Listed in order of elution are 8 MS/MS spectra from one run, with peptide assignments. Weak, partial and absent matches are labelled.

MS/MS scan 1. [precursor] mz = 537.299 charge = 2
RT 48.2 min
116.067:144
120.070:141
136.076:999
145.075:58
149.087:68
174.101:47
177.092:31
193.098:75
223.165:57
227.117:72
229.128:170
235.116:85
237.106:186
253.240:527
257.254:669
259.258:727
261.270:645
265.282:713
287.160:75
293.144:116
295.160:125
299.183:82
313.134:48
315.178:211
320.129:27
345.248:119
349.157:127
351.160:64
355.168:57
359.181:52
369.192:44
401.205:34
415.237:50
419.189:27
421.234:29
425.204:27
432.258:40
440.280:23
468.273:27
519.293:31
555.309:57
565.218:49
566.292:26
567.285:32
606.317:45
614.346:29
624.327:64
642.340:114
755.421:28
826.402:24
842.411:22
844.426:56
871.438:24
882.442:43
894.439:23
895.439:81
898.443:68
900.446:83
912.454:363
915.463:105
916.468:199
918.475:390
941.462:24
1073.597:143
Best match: [TMTpro]-YSSIGSR 0.30
Assignments: imm(Y) 136.076; y4-NH3 415.237; y4 432.258; a1 440.280; b1 468.273; y5 519.293; b2 555.309; y6 606.317; a3 614.346; b3-H2O 624.327; b3 642.340; b4 755.421

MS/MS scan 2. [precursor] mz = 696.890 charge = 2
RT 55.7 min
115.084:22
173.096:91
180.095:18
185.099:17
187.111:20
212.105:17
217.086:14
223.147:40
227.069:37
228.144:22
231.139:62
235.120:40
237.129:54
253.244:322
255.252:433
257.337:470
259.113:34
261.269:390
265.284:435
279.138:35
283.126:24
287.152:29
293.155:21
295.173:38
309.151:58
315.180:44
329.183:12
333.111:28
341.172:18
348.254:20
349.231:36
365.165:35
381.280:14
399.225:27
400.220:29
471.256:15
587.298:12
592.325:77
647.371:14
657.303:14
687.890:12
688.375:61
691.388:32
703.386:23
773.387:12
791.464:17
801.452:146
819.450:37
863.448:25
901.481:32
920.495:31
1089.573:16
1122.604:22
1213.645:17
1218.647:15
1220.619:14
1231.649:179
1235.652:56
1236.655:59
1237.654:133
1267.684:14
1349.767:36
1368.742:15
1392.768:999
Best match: [TMTpro]-ATDVQTVAQR 0.45
Assignments: a1 348.254; b3 592.325; precursor-H2O++ 687.890; precursor-NH3++ 688.375; b4 691.388; y7 801.452; b5 819.450; b6 920.495; b9 1218.647; precursor 1392.768

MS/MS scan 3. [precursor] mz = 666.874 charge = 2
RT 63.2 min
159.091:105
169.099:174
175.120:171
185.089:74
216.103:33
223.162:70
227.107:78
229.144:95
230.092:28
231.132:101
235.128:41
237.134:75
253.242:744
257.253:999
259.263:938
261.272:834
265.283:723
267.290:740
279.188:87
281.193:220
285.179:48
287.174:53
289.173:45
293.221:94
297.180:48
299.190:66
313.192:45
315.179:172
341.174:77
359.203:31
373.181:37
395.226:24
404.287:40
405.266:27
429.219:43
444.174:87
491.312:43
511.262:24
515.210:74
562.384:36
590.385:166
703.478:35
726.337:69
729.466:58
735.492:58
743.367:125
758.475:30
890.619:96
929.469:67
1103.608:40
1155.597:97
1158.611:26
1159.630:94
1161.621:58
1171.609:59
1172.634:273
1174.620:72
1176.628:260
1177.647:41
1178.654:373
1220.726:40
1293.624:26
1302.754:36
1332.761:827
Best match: [TMTpro]-VSVPASESPR 0.70
Assignments: y1 175.120; y3 359.203; b1 404.287; b2 491.312; a3 562.384; b3 590.385; y7-NH3 726.337; y7 743.367; b5 758.475; y9 929.469

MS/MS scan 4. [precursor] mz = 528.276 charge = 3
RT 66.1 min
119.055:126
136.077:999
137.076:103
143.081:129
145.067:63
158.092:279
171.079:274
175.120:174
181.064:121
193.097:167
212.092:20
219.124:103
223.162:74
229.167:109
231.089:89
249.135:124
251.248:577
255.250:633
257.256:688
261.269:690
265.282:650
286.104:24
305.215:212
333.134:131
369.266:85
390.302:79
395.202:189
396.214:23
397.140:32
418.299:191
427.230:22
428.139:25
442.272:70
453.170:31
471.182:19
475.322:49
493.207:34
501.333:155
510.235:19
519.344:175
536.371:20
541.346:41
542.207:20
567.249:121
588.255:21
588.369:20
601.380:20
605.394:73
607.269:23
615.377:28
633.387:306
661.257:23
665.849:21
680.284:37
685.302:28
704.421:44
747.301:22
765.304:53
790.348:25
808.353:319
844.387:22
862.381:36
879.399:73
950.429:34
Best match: [TMTpro]-LTNAAAT[Dehydrated]SGDGYR 0.55; else [TMTpro]-LTNAAATS[Dehydrated]GDGYR 0.35
Assignments, taking the likeliest candidate: imm(Y) 136.077; y1-NH3 158.092; y1 175.120; tag ion 305.215; a1 390.302; y3 395.202; b1 418.299; y4-NH3 493.207; b2-H2O 501.333; y4 510.235; b2 519.344; y5 567.249; a3 605.394; b3-H2O 615.377; b3 633.387; b4 704.421; y8-H2O 790.348; y8 808.353; y9-NH3 862.381; y9 879.399; y10 950.429

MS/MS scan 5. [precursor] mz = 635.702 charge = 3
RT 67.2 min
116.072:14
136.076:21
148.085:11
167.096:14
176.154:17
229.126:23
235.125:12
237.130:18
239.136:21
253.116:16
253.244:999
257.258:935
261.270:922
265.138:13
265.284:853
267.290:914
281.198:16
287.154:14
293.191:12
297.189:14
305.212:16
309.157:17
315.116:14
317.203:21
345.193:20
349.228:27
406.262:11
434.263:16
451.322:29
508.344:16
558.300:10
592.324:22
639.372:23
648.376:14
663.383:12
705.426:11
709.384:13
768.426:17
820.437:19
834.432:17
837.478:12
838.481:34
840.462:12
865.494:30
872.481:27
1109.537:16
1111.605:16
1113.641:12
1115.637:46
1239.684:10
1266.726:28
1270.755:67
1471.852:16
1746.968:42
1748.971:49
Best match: [TMTpro]-EK[TMTpro]EAAEMGK[TMTpro] 0.70
Assignments: a1 406.262; b1 434.263; y1 451.322; y2 508.344; y4 768.426; b6 1266.726; y8 1471.852

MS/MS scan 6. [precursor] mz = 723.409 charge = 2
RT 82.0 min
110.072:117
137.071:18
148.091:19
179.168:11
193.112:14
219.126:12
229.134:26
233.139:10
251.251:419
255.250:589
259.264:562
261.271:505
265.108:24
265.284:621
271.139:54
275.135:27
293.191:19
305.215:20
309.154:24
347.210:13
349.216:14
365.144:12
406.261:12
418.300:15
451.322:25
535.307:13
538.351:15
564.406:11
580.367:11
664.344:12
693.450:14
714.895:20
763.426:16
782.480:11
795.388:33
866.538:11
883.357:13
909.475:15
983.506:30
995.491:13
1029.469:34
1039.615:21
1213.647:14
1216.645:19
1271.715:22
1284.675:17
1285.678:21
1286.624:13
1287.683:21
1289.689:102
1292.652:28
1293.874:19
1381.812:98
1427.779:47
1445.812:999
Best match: [TMTpro]-TEEMLSK[TMTpro] 0.80
Assignments: tag ion 305.215; b1 406.261; y1 451.322; b2 535.307; y2 538.351; b3 664.344; precursor-NH3++ 714.895; y4 782.480; b4 795.388; b6 995.491; precursor 1445.812

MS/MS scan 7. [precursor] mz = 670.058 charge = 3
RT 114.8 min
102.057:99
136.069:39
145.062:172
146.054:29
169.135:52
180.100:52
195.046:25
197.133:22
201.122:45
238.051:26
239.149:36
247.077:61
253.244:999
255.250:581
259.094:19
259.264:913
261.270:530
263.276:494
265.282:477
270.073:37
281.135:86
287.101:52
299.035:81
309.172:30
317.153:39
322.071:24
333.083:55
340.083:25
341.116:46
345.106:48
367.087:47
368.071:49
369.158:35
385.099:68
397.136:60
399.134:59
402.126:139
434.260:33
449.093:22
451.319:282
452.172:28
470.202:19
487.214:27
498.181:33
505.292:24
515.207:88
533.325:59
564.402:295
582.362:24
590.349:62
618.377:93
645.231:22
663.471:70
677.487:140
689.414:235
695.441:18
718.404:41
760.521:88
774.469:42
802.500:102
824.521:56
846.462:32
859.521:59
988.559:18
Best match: [TMTpro]-AELALGENNEVLK[TMTpro] 0.99
Assignments: y1 451.319; b2 505.292; y2 564.402; b3 618.377; y3 663.471; b4 689.414; b5 802.500; b6 859.521; b7 988.559

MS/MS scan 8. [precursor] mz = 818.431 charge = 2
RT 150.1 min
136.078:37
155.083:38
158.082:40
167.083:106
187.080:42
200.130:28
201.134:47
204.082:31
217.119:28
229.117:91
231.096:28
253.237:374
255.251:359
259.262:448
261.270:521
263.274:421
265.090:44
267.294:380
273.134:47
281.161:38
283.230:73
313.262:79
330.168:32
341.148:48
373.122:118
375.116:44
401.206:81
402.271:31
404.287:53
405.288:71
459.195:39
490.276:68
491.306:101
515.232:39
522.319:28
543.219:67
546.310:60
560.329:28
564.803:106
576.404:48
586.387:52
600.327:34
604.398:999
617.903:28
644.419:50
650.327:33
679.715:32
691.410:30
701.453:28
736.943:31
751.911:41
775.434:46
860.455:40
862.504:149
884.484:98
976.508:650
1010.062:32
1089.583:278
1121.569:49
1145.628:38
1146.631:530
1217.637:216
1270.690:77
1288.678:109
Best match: [TMTpro]-VSLPC[Carbamidomethyl]DLGAALTD 0.98
Assignments: int DL 229.117; y3-H2O 330.168; y4-H2O 401.206; b1 404.287; b2 491.306; int PC[Carbamidomethyl]DLG 543.219; a3 576.404; b3-H2O 586.387; b3 604.398; b4 701.453; b6 976.508; b7 1089.583; b8 1146.631; b9 1217.637; b10-H2O 1270.690; b10 1288.678

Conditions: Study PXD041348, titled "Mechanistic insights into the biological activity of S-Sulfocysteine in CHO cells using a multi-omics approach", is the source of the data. This one is from Cricetulus griseus. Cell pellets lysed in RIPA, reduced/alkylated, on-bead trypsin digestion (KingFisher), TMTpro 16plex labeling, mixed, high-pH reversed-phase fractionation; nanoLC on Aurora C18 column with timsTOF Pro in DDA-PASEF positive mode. Sample details: run type: fraction series; strain: CHO-K1 GS; material: cells; extract: tryptic peptides, high pH reversed-phase fraction; fraction: fraction 2. Proteins were proteolysed with trypsin. Data were collected on timsTOF Pro.